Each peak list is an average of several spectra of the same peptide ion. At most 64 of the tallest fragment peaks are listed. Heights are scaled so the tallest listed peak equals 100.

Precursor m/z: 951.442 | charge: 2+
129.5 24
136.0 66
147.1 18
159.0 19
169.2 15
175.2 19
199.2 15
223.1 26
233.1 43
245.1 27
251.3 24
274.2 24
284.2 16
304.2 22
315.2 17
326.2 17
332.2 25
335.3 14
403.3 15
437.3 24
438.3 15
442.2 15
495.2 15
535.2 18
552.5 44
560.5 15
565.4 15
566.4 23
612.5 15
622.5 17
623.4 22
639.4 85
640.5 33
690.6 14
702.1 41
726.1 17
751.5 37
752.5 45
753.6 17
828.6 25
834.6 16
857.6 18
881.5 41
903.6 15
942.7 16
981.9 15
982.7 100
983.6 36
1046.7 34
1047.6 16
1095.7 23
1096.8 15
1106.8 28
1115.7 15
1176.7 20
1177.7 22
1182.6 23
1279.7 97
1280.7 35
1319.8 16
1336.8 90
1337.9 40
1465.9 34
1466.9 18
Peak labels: 147.1 is y1; 223.1 is a2; 233.1 is b2-H2O; 251.3 is b2; 304.2 is b3-H2O; 315.2 is y3-NH3; 332.2 is y3; 437.3 is b4; 552.5 is y5; 566.4 is b5; 623.4 is b6; 639.4 is y6; 640.5 is y6 M+1; 752.5 is y7; 753.6 is y7 M+1; 881.5 is y8; 942.7 is precursor-H2O++; 982.7 is y9; 983.6 is y9 M+1; 1095.7 is y10; 1096.8 is y10 M+1; 1182.6 is y11; 1279.7 is y12; 1280.7 is y12 M+1; 1336.8 is y13; 1337.9 is y13 M+1; 1465.9 is y14; 1466.9 is y14 M+1
Potential peptides:
1. YSADEGPSLTELSGYNAK, probability 0.99
Monoisotopic mass: 1900.8691 Da
Backbone bonds with an ion: 13 of 17
Residues the ladder does not order: Y1-S2, A3-D4, G14-Y15, N16-A17

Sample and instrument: The material is from Zea mays. Precursors were fragmented using HCD. MS2 resolution: low (0.5 m/z tolerance).